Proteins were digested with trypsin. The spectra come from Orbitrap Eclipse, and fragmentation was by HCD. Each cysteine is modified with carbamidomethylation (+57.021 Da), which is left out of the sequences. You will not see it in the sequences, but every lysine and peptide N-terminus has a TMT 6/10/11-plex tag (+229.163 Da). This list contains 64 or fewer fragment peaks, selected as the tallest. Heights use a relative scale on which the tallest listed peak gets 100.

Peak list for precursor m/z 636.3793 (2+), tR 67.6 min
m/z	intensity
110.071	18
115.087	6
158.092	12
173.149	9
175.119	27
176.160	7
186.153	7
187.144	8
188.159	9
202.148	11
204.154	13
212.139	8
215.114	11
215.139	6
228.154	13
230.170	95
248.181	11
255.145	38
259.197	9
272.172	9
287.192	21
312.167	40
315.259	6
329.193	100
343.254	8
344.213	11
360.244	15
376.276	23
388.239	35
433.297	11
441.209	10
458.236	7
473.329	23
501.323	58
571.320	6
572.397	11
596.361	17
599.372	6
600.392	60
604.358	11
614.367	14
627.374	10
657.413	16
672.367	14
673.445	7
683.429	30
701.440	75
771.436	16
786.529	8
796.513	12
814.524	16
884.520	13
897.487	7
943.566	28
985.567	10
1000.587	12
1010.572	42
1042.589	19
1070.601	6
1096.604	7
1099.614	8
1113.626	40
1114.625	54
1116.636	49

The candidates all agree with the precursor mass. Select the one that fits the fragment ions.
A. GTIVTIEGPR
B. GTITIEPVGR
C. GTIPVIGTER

GTIVTIEGPR, candidate A. b and y ions with a match: 17 for A, 7 for B and 7 for C.

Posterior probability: 0.99
Fragment matches:
y1 +R	175.119
y2 +P	272.172
y3 +G	329.193
y4 +E	458.236
y5 +I	571.320
y6 +T	672.367
y7 +V	771.436
y8 +I	884.520
y9 +T	985.567
b1 +G	287.192
b2 +T	388.239
b3 +I	501.323
b4 +V	600.392
b5 +T	701.440
b6 +I	814.524
b7 +E	943.566
b8 +G	1000.587
y1-NH3	158.092
y2-NH3	255.145
y3-NH3	312.167
y4-NH3	441.209
b5-H2O	683.429
b6-H2O	796.513
a1	259.197
a2	360.244
a3	473.329
a4	572.397
a5	673.445
a6	786.529
prec-H2O²⁺	627.374
internal TI-CO	187.144
internal TI	215.139
tag ion	230.170